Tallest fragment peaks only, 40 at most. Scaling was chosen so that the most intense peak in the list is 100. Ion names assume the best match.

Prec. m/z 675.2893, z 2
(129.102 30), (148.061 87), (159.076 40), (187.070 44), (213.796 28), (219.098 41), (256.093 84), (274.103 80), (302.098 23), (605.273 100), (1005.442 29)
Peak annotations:
mz,ion
148.061,y1 +E
219.098,y2 +A
605.273,y5 +KEE
1005.442,y9
187.070,b2 +AD
274.103,b3 +S
256.093,b3-H2O
159.076,a2
302.098,int ADD
Leading candidate: ADSADDAVKEEAE
P(correct): 0.99
Competing matches: n/a
Precursor mass error: +0.8 ppm
From protein: Large ribosomal subunit protein uL29 (rpmC, A0A4Y4B184)
Measured neutral mass: 1348.564 Da

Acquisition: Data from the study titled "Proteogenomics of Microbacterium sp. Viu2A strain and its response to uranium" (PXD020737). Organism(s): Microbacterium sp. Sample conditions: strain: Viu2A. Digestion enzyme: trypsin. Spectrometer: Q Exactive HF.